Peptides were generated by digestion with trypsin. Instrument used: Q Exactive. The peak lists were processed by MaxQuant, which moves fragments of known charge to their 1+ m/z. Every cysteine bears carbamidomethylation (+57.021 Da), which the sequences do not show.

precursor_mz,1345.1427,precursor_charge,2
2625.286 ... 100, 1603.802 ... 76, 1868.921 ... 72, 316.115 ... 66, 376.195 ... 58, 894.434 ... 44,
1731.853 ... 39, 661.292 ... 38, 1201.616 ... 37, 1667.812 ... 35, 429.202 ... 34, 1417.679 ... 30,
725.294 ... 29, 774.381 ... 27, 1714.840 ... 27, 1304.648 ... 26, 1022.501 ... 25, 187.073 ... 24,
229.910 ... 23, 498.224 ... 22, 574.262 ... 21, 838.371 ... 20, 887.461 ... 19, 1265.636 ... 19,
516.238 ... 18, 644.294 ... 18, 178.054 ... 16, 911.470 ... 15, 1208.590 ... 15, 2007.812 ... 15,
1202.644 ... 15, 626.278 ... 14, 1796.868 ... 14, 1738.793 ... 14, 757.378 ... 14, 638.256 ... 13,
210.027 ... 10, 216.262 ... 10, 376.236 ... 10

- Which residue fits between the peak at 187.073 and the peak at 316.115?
  Gap of 129.042 observed, consistent with residue mass 129.043 for glutamate (E).

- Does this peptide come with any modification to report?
  Yes, the peptide bears oxidation on M20.

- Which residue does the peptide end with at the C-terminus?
  Arginine, written R.

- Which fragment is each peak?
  [(376.20, "y3 +NSR"), (638.26, "y5 +M(+15.99)D"), (725.29, "y6 +S"), (838.37, "y7 +L"), (1265.64, "y11"), (1667.81, "y15"), (187.07, "b2 +DA"), (316.12, "b3 +E"), (429.20, "b4 +I"), (516.24, "b5 +S"), (644.29, "b6 +Q"), (757.38, "b7 +I"), (894.43, "b8 +H"), (1022.50, "b9 +Q"), (1208.59, "b11 +SV"), (1738.79, "b16"), (574.26, "y5-CH4SO"), (661.29, "y6-CH4SO"), (774.38, "y7-CH4SO"), (887.46, "y8-CH4SO"), (1603.80, "y15-CH4SO"), (1731.85, "y16-CH4SO"), (1868.92, "y17-CH4SO"), (498.22, "b5-H2O"), (626.28, "b6-H2O")]

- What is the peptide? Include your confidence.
  DAEISQIHQSVTDTNVILSM(+15.99)DNSR
Chance of being right: 99%

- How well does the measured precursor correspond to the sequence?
  m/z calculated: 1345.1403. Resulting error: +1.8 ppm.

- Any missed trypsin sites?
  No, none.